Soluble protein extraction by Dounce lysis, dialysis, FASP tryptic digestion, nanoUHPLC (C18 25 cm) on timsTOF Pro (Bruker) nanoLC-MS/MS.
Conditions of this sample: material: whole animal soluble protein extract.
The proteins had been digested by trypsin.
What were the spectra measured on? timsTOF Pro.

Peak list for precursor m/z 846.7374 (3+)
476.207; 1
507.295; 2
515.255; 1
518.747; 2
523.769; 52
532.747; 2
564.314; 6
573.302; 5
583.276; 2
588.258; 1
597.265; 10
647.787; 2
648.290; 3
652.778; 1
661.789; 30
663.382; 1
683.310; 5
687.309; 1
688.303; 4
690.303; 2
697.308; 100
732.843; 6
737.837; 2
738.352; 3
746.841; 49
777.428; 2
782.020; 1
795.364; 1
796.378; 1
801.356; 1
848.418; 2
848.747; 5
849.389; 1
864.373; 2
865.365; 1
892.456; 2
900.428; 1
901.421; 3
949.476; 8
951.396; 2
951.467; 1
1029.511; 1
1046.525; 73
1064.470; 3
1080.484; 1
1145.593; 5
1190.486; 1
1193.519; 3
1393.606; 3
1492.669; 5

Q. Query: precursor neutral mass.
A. In daltons, 2537.190, from (m/z − 1.00728) × 3.

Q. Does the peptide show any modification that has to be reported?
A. Affirmative: oxidation on M4.

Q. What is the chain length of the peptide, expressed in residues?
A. Residues: 23.

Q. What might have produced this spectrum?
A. SIEM[Oxidation]HHEALEEAVPGDNVGFNVK (99%)

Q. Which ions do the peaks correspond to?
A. b8++ = 476.207, y4 = 507.295, y10-NH3++ = 515.255, y10++ = 523.769, b9++ = 532.747, y5 = 564.314, y11++ = 573.302, b10-H2O++ = 588.258, b10++ = 597.265, b11-H2O++ = 652.778, b11++ = 661.789, y6 = 663.382, b12-H2O++ = 688.303, b12++ = 697.308, b13-H2O++ = 737.837, b13++ = 746.841, y7 = 777.428, b14++ = 795.364, y8 = 892.456, y9 = 949.476, b8 = 951.396, y10-NH3 = 1029.511, y10 = 1046.525, b9 = 1064.470, y11 = 1145.593, b10 = 1193.519, b12 = 1393.606, b13 = 1492.669

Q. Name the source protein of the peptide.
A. Tr-type G domain-containing protein (XAT740_LOCUS4815, A0A813VIK8, Adineta ricciae), residues 291 to 313; number of other genes with the same peptide: 9.